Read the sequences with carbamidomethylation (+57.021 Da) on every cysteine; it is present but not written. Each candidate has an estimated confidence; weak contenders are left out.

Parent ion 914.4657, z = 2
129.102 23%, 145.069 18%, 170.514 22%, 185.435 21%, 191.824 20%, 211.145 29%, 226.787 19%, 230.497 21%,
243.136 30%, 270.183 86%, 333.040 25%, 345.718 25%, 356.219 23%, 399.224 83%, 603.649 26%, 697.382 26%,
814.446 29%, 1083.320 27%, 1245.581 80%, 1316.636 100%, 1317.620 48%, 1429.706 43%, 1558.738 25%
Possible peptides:
1. [+43.0058]-LLELANSDDLFHLER	30%
Precursor neutral mass: 1826.917 Da
Peaks accounted for:
129.102  a1
270.183  b2
356.219  LEL internal
399.224  b3
697.382  b6
814.446  y6
1245.581  y10
1316.636  y11
1429.706  y12
1558.738  y13

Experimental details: Species in the dataset: Spodoptera frugiperda and Trichoplusia ni. Experimental condition: strain: High Five; material: cells; extract: tryptic peptides, high pH reversed-phase prefractionated; method: MaxQuant Andromeda peak list, HCD FTMS. The peptides result from digestion with trypsin. Where isotope peaks gave a fragment's charge, it was converted to its singly charged m/z.